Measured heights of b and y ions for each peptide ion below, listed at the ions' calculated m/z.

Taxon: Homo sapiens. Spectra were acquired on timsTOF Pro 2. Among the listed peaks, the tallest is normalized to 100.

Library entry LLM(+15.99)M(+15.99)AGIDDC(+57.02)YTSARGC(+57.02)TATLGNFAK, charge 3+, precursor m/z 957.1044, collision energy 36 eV
<pre>
• 1362.100 = 12 <b25++>
• 1322.069 = 69 <y24++>
• 1248.551 = 100 <y23++>
• 1175.034 = 49 <y22++>
• 1139.551 = 31 <y11>
• 1139.515 = 34 <y21++>
• 1054.462 = 63 <y19++>
• 922.499 = 22 <y9>
• 762.389 = 33 <b7>
• 649.305 = 32 <b6>
• 648.330 = 41 <y12++>
• 592.283 = 59 <b5>
• 521.246 = 23 <b4>
• 374.211 = 60 <b3>
</pre>

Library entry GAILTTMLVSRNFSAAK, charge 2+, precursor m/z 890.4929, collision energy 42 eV
<pre>
• 1562.836 = 98 <b15>
• 1404.767 = 36 <b13>
• 1324.704 = 68 <y12>
• 1223.656 = 18 <y11>
• 1092.616 = 38 <y10>
• 987.554 = 65 <b10>
• 979.532 = 87 <y9>
• 900.522 = 46 <b9>
• 880.464 = 52 <y8>
• 801.454 = 46 <b8>
• 793.432 = 42 <y7>
• 688.370 = 67 <b7>
• 637.330 = 46 <y6>
• 557.329 = 45 <b6>
• 456.282 = 65 <b5>
• 376.219 = 100 <y4>
• 355.234 = 100 <b4>
• 242.150 = 100 <b3>
</pre>

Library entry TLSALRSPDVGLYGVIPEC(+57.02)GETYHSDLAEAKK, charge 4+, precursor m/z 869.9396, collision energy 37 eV
<pre>
• 1430.764 = 23 <b14>
• 1373.742 = 9 <b13>
• 1219.089 = 20 <y22++>
• 1210.679 = 29 <b12>
• 1190.578 = 36 <y21++>
• 1161.590 = 9 <y10>
• 1134.036 = 27 <y20++>
• 1097.595 = 27 <b11>
• 1052.504 = 36 <y19++>
• 1040.573 = 19 <b10>
• 1023.994 = 26 <y18++>
• 998.527 = 28 <y9>
• 974.459 = 32 <y17++>
• 941.505 = 21 <b9>
• 917.917 = 100 <y16++>
• 870.488 = 22 <b17++>
• 821.962 = 36 <b16++>
• 765.420 = 35 <b15++>
• 715.886 = 55 <b14++>
• 687.375 = 34 <b13++>
• 605.843 = 80 <b12++>
• 549.301 = 57 <b11++>
• 520.790 = 37 <b10++>
• 486.292 = 33 <b5>
• 471.256 = 39 <b9++>
• 346.245 = 14 <y3>
• 302.171 = 35 <b3>
</pre>

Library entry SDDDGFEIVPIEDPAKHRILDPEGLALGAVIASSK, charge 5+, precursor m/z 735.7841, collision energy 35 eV
<pre>
• 1380.180 = 69 <b25++>
• 1312.747 = 23 <y14>
• 1179.661 = 50 <y23++>
• 978.405 = 50 <b9>
• 916.546 = 41 <y10>
• 879.337 = 58 <b8>
• 845.509 = 50 <y9>
• 766.253 = 32 <b7>
• 732.425 = 100 <y8>
• 675.404 = 51 <y7>
• 637.210 = 52 <b6>
• 604.366 = 81 <y6>
• 505.298 = 65 <y5>
• 433.120 = 63 <b4>
• 392.214 = 50 <y4>
• 321.177 = 51 <y3>
• 318.093 = 51 <b3>
</pre>